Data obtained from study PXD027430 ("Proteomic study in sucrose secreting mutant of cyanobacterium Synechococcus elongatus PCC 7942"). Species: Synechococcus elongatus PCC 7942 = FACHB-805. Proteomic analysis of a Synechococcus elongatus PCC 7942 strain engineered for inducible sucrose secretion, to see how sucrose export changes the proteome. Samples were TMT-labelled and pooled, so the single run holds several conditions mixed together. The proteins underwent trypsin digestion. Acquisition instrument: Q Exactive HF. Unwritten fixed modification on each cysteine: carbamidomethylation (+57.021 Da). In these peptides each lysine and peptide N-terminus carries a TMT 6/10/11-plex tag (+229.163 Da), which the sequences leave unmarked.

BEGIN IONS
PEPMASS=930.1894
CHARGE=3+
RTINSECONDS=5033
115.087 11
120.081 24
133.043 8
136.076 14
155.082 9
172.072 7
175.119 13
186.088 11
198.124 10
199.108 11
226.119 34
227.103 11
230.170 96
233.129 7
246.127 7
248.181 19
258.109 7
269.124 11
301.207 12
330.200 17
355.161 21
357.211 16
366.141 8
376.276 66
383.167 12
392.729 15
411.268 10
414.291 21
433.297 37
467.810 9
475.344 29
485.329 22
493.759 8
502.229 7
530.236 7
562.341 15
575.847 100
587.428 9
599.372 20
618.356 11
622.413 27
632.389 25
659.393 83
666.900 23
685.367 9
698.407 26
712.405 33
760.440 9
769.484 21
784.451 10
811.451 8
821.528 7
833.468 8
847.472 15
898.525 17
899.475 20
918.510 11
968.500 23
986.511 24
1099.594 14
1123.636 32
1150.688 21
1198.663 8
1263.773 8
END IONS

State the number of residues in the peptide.
17 residues in total.

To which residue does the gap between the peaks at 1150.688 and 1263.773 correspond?
The step is 113.085; leucine or isoleucine (L/I) has residue mass 113.084 and matches it.

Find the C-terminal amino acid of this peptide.
Lysine, i.e. K.

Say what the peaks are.
* 376.276 = y1
* 475.344 = y2
* 622.413 = y3
* 769.484 = y4
* 898.525 = y5
* 1123.636 = y7
* 587.428 = b1
* 821.528 = b3
* 411.268 = b3²⁺
* 467.810 = b4²⁺
* 1150.688 = b6
* 575.847 = b6²⁺
* 1263.773 = b7
* 632.389 = b7²⁺
* 712.405 = b8²⁺
* 833.468 = b10²⁺
* 760.440 = b9-NH3²⁺
* 355.161 = EPQ internal
* 502.229 = PQEF internal
* 120.081 = immonium F
* 133.043 = immonium C(cam)
* 136.076 = immonium Y
* 230.170 = cleaved tag

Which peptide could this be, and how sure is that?
1. KYALTDLCLEPQEFFVK (prob. 99%)
Another precursor seems to contribute: ALANNADSLVNGAANAVYSKFPYTTSTPGNNFASTPEGK, 5+, precursor 930.28. Ions: b2 414.291, y2 433.297, b3 485.329, y3 562.341, b4 599.372, y4 659.393, b6 784.451, y6 847.472, b7 899.475, y7 918.510, b8 986.511, b9 1099.594, b10 1198.663